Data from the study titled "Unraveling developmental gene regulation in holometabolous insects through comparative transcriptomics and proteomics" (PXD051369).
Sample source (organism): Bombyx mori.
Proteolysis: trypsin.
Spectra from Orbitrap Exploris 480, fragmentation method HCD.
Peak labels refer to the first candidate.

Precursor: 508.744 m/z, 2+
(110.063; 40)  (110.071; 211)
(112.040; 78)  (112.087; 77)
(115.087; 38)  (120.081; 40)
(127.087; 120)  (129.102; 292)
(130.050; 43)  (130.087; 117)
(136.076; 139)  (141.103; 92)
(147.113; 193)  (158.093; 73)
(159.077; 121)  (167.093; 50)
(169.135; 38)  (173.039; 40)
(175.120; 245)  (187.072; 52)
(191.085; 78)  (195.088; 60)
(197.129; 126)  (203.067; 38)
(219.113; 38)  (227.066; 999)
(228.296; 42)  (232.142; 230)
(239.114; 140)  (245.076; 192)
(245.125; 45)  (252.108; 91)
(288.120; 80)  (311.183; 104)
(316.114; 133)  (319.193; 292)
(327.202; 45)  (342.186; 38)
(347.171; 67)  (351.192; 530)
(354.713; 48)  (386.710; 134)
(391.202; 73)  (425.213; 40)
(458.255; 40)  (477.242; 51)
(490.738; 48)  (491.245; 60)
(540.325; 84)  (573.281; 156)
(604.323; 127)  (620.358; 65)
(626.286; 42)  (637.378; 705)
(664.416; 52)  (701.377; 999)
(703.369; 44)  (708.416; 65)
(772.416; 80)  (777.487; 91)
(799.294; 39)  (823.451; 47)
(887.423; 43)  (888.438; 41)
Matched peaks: y1 (147.11), y3 (391.20), y5 (604.32), y6 (701.38), y6 2+ (351.19), y7 (772.42), y7 2+ (386.71), b1 (130.05), b2 (245.08), b3 (316.11), b6 (626.29), y1-H2O (129.10), y1-NH3 (130.09), y3-CH4SO (327.20), y5-CH4SO (540.33), y6-CH4SO (637.38), y6-CH4SO 2+ (319.19), y7-CH4SO (708.42), y7-CH4SO 2+ (354.71), b2-H2O (227.07), a3 (288.12), DA-CO internal (159.08), DA internal (187.07), PGR internal (311.18), imm. R-NH3 (112.09)
Best hit: (+42.01)-SDAPGRPM(+15.99)K
Probability correct: 0.99
Mods: acetylation on the N-terminus and oxidation on M8 | Elemental formula: C41H69N13O15S | Share of listed intensity explained: 65% | Bonds covered: 6 of 8 | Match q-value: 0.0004 | From protein: Uncharacterized protein (101746841, A0A8R1WGH0) | Location: 2-10 | Order taken from the database: G5-R6, P7-M8